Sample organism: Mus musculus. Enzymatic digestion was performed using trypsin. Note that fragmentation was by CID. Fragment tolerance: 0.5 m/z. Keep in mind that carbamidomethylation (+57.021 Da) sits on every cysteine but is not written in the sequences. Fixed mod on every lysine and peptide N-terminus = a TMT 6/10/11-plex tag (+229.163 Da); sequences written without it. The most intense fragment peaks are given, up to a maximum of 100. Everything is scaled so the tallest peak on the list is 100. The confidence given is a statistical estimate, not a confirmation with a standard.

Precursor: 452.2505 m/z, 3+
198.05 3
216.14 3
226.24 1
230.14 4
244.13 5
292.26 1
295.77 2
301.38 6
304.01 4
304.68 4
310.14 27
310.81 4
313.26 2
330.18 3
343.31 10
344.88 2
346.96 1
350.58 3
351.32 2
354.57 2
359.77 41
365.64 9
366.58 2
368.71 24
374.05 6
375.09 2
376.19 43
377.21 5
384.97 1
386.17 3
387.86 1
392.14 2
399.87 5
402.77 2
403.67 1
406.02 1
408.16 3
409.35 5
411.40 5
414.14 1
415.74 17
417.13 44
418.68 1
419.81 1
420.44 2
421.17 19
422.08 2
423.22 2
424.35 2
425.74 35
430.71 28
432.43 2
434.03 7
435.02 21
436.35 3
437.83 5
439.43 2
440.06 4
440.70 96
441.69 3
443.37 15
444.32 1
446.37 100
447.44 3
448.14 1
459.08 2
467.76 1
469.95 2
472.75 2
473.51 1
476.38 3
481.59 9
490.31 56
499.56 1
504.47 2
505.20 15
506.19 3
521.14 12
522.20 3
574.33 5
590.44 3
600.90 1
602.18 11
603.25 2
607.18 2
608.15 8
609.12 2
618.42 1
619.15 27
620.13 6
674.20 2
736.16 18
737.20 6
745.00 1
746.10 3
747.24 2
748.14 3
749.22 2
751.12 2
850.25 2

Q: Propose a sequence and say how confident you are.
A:
#1 YQSQNEK (0.95)

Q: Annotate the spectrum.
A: {"446.37": "precursor-H2O+++", "490.31": "b6++", "376.19": "y1", "359.77": "b4-H2O++", "425.74": "b5++", "310.14": "y3++", "619.15": "y3", "368.71": "b4++", "736.16": "b4", "505.20": "y2", "521.14": "b2", "602.18": "y3-NH3", "365.64": "y4-NH3++ or y4-H2O++", "608.15": "b3", "620.13": "y3 M+1", "737.20": "b4 M+1", "374.05": "y4++", "377.21": "y1 M+1", "522.20": "b2 M+1", "506.19": "y2 M+1", "603.25": "y3-NH3 M+1", "609.12": "b3 M+1"}

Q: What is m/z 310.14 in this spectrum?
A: The peak at m/z 310.14 is y3++: the last 3 residues (NEK), charge 2+.

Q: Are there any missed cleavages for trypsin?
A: There are none.

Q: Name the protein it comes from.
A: Torsin-1A-interacting protein 1 (Tor1aip1, Q921T2), residues 391 to 397.